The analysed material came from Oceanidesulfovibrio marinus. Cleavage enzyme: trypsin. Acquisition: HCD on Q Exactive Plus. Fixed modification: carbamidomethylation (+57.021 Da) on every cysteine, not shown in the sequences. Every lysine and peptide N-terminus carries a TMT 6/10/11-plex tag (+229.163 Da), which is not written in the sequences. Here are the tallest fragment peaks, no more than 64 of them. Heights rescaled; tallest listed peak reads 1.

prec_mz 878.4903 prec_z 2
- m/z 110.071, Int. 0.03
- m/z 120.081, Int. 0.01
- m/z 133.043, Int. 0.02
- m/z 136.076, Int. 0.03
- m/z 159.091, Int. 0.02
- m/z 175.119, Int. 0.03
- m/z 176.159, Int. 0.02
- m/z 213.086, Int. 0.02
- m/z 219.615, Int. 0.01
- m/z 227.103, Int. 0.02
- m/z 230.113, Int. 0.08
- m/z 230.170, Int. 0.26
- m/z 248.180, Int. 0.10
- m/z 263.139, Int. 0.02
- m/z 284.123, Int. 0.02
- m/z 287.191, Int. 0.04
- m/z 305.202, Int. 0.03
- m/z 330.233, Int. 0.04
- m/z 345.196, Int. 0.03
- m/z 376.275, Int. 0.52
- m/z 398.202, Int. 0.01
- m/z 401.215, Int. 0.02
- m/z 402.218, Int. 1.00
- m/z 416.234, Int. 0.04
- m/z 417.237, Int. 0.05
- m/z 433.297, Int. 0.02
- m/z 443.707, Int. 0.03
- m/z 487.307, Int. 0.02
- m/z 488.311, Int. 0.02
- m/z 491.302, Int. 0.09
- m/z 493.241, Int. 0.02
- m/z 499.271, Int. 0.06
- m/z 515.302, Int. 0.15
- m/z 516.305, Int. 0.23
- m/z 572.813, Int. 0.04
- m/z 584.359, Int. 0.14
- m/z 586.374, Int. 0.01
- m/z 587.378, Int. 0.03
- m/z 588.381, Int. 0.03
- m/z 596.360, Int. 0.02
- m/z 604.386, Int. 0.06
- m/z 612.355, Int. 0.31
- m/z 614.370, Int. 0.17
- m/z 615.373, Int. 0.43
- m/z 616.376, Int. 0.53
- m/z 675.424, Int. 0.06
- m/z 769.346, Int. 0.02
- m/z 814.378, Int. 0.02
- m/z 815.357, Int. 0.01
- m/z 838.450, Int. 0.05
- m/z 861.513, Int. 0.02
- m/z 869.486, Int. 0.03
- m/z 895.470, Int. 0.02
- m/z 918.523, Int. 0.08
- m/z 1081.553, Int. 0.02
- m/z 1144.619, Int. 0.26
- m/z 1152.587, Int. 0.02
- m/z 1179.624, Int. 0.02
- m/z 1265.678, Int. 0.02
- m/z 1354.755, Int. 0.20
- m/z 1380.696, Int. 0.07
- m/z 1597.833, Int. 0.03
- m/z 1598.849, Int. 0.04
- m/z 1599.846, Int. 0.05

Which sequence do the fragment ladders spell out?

The precursor at m/z 878.4903 with charge 2+ has a neutral mass of 1754.966 Da.

The y series goes from the C-terminus, and its starting value is water plus a proton (19.018):
y1 376.275: +357.257 = K(+229.16)
y2 491.302: +115.027 = D
y3 604.386: +113.084 = L/I
y4 675.424: +71.038 = A
y6 918.523: +243.099 = maybe D + Q, or E + N, or G + W; order not shown
y8 1144.619: +226.096 = maybe E + P; order not shown
y10 1354.755: +210.136 = maybe L/I + P; order not shown
From the end of the y ladder to the whole peptide (MH+): 401.22 = maybe D + G, after taking off the terminal +229.16; order not shown

b ions: N-terminus first, starting mass one proton (1.007):
b1 287.191: +286.184 = G with the terminal +229.16
b2 402.218: +115.027 = D
b3 499.271: +97.053 = P
b4 612.355: +113.084 = L/I
b6 838.450: +226.095 = maybe E + P; order not shown
b7 895.470: +57.020 = G
b8 1081.553: +186.083 = W
b9 1152.587: +71.034 = A
b10 1265.678: +113.091 = L/I
b11 1380.696: +115.018 = D
Gap from the last b ion to MH+ - H2O: 357.27 = K(+229.16)

So far the sequence reads GDPL<226.095>GWALDK, with masses in place of the unread parts. Each L may be isoleucine.

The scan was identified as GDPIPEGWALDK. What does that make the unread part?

PE weighs 226.095, for the gap of 226.095.
The whole peptide comes to 1754.961 Da, against 1754.966 measured.

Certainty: 0.99
Explained peaks:
m/z 159.091: immonium W
m/z 213.086: internal-DP
m/z 227.103: internal-PE
m/z 230.170: tag ion
m/z 284.123: internal-PEG
m/z 287.191: b1
m/z 376.275: y1
m/z 402.218: b2
m/z 491.302: y2
m/z 499.271: b3
m/z 572.813: y8 2+
m/z 584.359: a4
m/z 586.374: y3-H2O
m/z 604.386: y3
m/z 612.355: b4
m/z 675.424: y4
m/z 838.450: b6
m/z 869.486: prec-H2O 2+
m/z 895.470: b7
m/z 918.523: y6
m/z 1081.553: b8
m/z 1144.619: y8
m/z 1152.587: b9
m/z 1265.678: b10
m/z 1354.755: y10
m/z 1380.696: b11